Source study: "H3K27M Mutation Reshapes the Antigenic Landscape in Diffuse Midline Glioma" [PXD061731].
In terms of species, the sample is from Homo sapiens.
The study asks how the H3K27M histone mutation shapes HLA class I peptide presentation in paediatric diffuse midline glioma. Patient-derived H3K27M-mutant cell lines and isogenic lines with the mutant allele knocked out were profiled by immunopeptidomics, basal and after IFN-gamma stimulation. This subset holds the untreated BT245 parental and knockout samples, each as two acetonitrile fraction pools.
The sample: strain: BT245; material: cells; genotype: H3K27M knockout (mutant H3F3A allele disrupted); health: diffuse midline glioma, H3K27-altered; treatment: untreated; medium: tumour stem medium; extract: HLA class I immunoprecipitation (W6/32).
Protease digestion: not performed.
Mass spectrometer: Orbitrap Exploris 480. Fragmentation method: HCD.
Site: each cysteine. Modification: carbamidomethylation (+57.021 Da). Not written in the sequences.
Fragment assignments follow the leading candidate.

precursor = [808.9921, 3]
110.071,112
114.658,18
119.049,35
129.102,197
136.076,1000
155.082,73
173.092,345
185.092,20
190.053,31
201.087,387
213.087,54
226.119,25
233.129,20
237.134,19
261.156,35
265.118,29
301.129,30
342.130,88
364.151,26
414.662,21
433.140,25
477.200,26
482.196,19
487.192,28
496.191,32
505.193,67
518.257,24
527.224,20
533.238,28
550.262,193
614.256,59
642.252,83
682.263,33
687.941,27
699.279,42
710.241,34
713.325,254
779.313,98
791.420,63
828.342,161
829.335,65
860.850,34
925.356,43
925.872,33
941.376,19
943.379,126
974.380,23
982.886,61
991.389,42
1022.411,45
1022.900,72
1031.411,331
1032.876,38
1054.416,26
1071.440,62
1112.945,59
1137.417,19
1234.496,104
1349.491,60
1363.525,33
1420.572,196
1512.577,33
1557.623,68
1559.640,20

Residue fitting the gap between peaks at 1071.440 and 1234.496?
A gap of 163.056 fits tyrosine (Y), residue mass 163.063.

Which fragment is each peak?
- 550.262: y4
- 713.325: y5
- 828.342: y6
- 943.379: y7
- 1071.440: y8
- 1234.496: y9
- 1363.525: y10
- 682.263: y10^2
- 1420.572: y11
- 1557.623: y12
- 779.313: y12^2
- 860.850: y13^2
- 925.356: y14^2
- 982.886: y15^2
- 1031.411: y16^2
- 687.941: y16^3
- 1112.945: y17^2
- 201.087: b2
- 364.151: b3
- 533.238: y4-17
- 1054.416: y8-17
- 527.224: y8-18^2
- 974.380: y15-17^2
- 1022.411: y16-18^2
- 1022.900: y16-17^2
- 173.092: a2
- 185.092: internal PD-28
- 213.087: internal PD
- 301.129: internal YH
- 342.130: internal PDE
- 487.192: internal EYHG
- 505.193: internal EYPD
- 642.252: internal PDEYH
- 110.071: imm(H)
- 136.076: imm(Y)

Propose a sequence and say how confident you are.
AEYPDEYHGEYQDDYPRDY, probability 0.99